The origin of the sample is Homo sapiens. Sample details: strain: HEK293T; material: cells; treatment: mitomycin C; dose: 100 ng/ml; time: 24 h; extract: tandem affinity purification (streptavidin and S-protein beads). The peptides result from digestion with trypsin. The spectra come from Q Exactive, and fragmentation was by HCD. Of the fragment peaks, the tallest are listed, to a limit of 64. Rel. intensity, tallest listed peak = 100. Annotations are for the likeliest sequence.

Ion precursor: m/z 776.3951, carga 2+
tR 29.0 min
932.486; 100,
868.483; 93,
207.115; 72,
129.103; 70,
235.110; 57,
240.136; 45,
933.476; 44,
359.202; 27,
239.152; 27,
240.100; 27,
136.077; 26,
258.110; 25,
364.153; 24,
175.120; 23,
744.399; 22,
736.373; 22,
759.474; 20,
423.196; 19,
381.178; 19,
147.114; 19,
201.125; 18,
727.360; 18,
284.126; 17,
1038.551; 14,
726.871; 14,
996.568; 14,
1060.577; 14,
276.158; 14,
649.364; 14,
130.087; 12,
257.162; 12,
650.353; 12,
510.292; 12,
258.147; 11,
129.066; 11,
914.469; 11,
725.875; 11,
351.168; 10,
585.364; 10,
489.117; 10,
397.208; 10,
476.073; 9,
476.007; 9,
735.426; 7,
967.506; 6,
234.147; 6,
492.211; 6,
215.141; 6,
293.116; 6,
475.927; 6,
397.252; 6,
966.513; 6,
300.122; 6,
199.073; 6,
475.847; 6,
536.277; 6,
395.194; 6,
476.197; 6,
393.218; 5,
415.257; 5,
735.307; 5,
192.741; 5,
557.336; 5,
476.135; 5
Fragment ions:
129.103	y1-18
130.087	y1-17
136.077	Imm-Y
147.114	y1
207.115	a2
235.110	b2
258.147	y2-18
276.158	y2
284.126	int. PAD
364.153	b3
423.196	y3
492.211	b4
536.277	y4
585.364	y5-64
649.364	y5
744.399	parent-64^2+
868.483	y8-64
914.469	y8-18
932.486	y8
1060.577	y9
Shortlist: {"AYEQKPADLLM(ox)EK": 0.99}
Modified residues: oxidation on M11
Monoisotopic mass: 1550.7650 Da
Precursor mass error: +6.8 ppm
Bond coverage: 9 of 12
Source protein: DNA excision repair protein ERCC-1 (ERCC1, P07992)
Species: Homo sapiens